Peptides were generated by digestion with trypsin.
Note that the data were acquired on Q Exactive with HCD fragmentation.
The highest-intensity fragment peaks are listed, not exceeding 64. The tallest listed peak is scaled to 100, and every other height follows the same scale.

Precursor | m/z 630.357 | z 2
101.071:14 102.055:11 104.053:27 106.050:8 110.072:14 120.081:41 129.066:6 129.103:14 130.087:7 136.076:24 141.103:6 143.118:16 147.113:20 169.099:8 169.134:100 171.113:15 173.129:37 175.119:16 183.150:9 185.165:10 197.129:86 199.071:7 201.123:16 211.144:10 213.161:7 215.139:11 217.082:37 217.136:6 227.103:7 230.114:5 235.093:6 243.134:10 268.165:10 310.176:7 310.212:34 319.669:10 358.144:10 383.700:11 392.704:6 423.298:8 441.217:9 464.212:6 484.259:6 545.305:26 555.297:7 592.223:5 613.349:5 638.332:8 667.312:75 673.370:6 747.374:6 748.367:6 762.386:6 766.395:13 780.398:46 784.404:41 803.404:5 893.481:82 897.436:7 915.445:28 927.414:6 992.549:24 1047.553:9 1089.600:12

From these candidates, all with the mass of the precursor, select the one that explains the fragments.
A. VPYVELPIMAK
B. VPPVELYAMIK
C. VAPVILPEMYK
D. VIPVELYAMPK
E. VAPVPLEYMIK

C
b and y ions matched to peaks: 2 for A, 2 for B, 11 for C, 4 for D and 7 for E.

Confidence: 99%
Interpreted peaks:
  893.481 y7
  667.312 y5
  780.398 y6
  310.212 internal PVI
  104.053 immonium M
  545.305 y9++
  992.549 y8
  136.076 immonium Y
  147.113 y1
  143.118 a2
  171.113 b2
  129.103 y1-H2O
  1089.600 y9
  102.055 immonium E
  268.165 b3
  358.144 internal PEM
  441.217 y3
  423.298 internal PVIL
  130.087 y1-NH3
  310.176 y2
  762.386 y6-H2O